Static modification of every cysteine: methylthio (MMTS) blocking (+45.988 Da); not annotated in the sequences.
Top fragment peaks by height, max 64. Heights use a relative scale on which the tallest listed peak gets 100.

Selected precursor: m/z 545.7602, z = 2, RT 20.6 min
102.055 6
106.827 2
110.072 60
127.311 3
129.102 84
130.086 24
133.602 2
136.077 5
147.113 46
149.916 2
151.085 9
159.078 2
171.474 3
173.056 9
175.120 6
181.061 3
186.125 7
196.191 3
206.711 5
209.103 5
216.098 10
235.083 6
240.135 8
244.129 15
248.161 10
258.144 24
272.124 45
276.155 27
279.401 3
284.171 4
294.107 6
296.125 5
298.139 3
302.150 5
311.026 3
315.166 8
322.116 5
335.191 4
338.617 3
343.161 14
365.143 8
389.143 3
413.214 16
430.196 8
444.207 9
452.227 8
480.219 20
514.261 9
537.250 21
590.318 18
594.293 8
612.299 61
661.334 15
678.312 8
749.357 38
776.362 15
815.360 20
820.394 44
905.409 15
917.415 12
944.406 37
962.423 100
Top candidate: KGEDFTHEK
Confidence: confident
Other contenders: nothing close
Formula: C47H71N13O17
Calculated mass: 1089.5091 Da
Error: -3.0 ppm
Bonds covered: 8 of 8
Protein: Uncharacterized protein (POCTA_138.1.T0090058, A0A8S1SCR8)
Stretches of unproven order: none
Explained peaks: immonium E = 102.055; immonium H = 110.072; y1-H2O+ = 129.102; y1-NH3+ = 130.086; y1+ = 147.113; b2+ = 186.125; y2-H2O+ = 258.144; y2+ = 276.155; b3-NH3+ = 298.139; b3+ = 315.166; y3+ = 413.214; b4+ = 430.196; y7-H2O++ = 444.207; y4+ = 514.261; p-NH3++ = 537.250; y5+ = 661.334; b6+ = 678.312; y6+ = 776.362; b7+ = 815.360; y7+ = 905.409; b8+ = 944.406; y8+ = 962.423

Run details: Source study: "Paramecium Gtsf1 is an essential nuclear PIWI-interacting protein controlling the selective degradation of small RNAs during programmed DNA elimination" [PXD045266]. Sampled organism(s): Paramecium triaurelia. Sample details: strain: 51; material: whole cells; time: about 1.5 h before onset of autogamy; extract: anti-FLAG immunoprecipitation. The proteins underwent trypsin digestion. Instrument | LTQ Orbitrap Elite.